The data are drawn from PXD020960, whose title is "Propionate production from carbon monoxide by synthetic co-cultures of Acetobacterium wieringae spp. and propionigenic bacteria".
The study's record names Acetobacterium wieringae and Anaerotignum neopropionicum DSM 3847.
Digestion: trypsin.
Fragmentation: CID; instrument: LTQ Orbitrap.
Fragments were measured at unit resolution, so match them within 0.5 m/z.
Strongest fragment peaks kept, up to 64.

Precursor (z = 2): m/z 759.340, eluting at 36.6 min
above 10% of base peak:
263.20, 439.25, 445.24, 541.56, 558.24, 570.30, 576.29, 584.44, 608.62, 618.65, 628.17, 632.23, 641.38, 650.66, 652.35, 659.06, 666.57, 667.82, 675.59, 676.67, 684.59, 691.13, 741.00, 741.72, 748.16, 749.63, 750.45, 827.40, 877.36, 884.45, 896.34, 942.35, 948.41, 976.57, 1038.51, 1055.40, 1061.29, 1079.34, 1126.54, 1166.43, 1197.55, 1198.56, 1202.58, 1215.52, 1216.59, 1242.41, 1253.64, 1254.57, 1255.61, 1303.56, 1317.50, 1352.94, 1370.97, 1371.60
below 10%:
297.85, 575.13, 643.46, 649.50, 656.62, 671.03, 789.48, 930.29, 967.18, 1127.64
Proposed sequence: DVTFLDGEAMYEK - 90%
Monoisotopic mass: 1516.6756 Da
Intensity explained: 50%
Cleavages seen: 11 of 12
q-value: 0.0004
Protein match: Trifunctional nucleotide phosphoesterase protein YfkN (yfkN, A0A136WB94)
Residues: 183-195
Measured neutral mass: 1516.665 Da
Ion assignments: 439.25 y3, 445.24 b4-H2O, 558.24 b5-H2O, 570.30 y4, 576.29 b5, 641.38 y5, 652.35 y11++, 691.13 b6, 748.16 b7, 750.45 p-H2O++, 827.40 y7, 877.36 b8, 930.29 b9-H2O, 942.35 y8, 948.41 b9, 1038.51 y9-NH3, 1055.40 y9, 1079.34 b10, 1202.58 y10, 1242.41 b11, 1303.56 y11, 1371.60 b12